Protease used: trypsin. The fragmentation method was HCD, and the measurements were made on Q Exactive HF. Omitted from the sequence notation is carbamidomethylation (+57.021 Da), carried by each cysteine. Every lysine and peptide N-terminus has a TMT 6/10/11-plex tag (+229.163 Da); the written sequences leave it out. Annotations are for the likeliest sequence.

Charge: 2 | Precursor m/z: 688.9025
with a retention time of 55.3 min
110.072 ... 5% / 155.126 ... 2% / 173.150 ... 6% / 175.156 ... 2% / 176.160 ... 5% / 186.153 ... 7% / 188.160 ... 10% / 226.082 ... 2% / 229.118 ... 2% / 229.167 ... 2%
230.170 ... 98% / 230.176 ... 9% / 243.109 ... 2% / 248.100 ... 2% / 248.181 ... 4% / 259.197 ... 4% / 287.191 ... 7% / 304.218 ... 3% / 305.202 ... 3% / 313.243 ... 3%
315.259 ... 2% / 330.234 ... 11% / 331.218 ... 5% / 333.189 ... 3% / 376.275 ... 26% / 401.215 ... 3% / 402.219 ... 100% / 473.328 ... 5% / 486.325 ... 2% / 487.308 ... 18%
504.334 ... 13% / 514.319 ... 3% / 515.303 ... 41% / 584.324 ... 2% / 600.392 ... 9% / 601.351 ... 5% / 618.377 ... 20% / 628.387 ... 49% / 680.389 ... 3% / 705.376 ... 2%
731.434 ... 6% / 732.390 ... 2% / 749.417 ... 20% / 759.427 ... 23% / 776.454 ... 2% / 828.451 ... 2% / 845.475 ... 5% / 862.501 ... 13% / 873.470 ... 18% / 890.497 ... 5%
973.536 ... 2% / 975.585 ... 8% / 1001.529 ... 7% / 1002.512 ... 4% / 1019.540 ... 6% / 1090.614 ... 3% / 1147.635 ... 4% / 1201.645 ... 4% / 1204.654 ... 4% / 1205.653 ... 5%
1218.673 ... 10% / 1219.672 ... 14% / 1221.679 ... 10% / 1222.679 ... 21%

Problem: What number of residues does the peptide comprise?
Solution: It contains 8 residues.

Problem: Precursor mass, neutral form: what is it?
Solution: The calculation (m/z − 1.00728) × 2 returns 1375.790 Da.

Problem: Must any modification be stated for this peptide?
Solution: Nope.

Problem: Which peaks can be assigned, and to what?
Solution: y1 at 376.275 | y2 at 504.334 | y3 at 618.377 | y4 at 749.417 | y5 at 862.501 | y6 at 975.585 | y7 at 1090.614 | b1 at 287.191 | b2 at 402.219 | b3 at 515.303 | b4 at 628.387 | b5 at 759.427 | b6 at 873.470 | b7 at 1001.529 | y2-H2O at 486.325 | y3-NH3 at 601.351 | y4-NH3 at 732.390 | y5-NH3 at 845.475 | a1 at 259.197 | a3 at 487.308 | a4 at 600.392 | a5 at 731.434 | a7 at 973.536 | parent-NH3++ at 680.389 | int(DI) at 229.118 | int(NQ) at 243.109 | intact tag at 230.170

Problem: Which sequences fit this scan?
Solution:
- GDILMNQK [99%]

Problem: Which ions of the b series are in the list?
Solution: b1, b2, b3, b4, b5, b6 and b7.

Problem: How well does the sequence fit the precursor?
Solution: By calculation the m/z is 688.9022, which means an error of +0.4 ppm.